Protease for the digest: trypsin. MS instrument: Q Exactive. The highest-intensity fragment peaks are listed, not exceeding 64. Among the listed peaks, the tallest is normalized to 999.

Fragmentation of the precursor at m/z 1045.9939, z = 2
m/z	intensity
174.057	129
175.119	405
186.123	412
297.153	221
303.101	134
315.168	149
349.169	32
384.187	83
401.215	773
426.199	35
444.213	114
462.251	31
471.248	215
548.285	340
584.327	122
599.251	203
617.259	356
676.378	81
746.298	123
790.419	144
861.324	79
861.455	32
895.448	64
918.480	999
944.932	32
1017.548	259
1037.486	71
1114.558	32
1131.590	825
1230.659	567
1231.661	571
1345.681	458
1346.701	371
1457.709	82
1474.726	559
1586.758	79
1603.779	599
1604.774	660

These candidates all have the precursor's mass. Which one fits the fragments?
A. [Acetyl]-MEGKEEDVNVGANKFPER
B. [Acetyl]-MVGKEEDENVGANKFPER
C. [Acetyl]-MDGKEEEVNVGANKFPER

A

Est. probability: 99%
What each peak is: {"y1": 175.119, "y3": 401.215, "y4": 548.285, "y5": 676.378, "y6": 790.419, "y7": 861.455, "y8": 918.480, "y9": 1017.548, "y10": 1131.590, "y11": 1230.659, "y12": 1345.681, "y13": 1474.726, "y14": 1603.779, "b1": 174.057, "b2": 303.101, "b5": 617.259, "b6": 746.298, "b7": 861.324, "y3-17": 384.187, "y10-17": 1114.558, "y13-17": 1457.709, "y14-17": 1586.758, "b5-18": 599.251, "precursor-17^2": 1037.486, "internal GK": 186.123, "internal EGK-18": 297.153, "internal EGK": 315.168, "y11 13C": 1231.661, "y14 13C": 1604.774}